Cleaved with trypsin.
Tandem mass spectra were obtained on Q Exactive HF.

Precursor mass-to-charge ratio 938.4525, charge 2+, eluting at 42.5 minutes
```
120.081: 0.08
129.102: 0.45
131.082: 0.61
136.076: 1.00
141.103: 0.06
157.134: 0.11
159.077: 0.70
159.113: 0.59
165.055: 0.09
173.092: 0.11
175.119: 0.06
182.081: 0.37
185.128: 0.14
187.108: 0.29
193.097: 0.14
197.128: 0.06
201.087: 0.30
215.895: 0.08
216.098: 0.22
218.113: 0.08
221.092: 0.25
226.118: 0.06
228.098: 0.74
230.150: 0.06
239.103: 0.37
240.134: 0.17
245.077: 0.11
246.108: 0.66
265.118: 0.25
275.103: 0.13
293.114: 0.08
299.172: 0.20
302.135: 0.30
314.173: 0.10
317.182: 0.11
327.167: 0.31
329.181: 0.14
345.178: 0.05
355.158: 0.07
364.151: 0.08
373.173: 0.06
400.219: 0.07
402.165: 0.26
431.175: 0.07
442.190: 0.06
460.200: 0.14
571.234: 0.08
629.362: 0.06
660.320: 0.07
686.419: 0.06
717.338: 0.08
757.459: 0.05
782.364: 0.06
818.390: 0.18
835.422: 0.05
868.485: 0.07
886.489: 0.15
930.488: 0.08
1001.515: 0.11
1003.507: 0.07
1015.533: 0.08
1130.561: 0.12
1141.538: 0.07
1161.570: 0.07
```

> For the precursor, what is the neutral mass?
Computed: 1874.890 Da. Method: (m/z − 1.00728) × 2.

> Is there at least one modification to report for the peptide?
None.

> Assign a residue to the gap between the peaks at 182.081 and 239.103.
The two peaks differ by 57.022; this matches glycine (G), residue mass 57.021.

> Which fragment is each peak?
182.081 [y1] | 239.103 [y2] | 402.165 [y3] | 159.077 [b2] | 246.108 [b3] | 345.178 [b4] | 460.200 [b5] | 717.338 [b7] | 818.390 [b8] | 1161.570 [b11] | 221.092 [y2-H2O] | 1141.538 [y10-H2O] | 228.098 [b3-H2O] | 327.167 [b4-H2O] | 442.190 [b5-H2O] | 571.234 [b6-H2O] | 131.082 [a2] | 218.113 [a3] | 317.182 [a4] | 157.134 [int(LA-CO)] | 159.113 [int(SV-CO)] | 173.092 [int(AE-CO)] | 185.128 [int(LA)] | 187.108 [int(SV)] | 201.087 [int(AE)] | 216.098 [int(SQ)] | 230.150 [int(KT)] | 245.077 [int(DE)] | 265.118 [int(EY-CO)] | 275.103 [int(EY-H2O)] | 293.114 [int(EY)] | 302.135 [int(SVD)] | 314.173 [int(LAE)] | 329.181 [int(SQL)] | 355.158 [int(DEK-H2O)] | 364.151 [int(AEY)] | 373.173 [int(DEK)] | 400.219 [int(SQLA)] | 431.175 [int(SVDE)] | 136.076 [immonium Y]

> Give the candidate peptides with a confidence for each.
#1 SASVDEKTKSQLAEYGY (prob. 99%)

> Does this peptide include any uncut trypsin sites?
n = 2; after K7 and K9.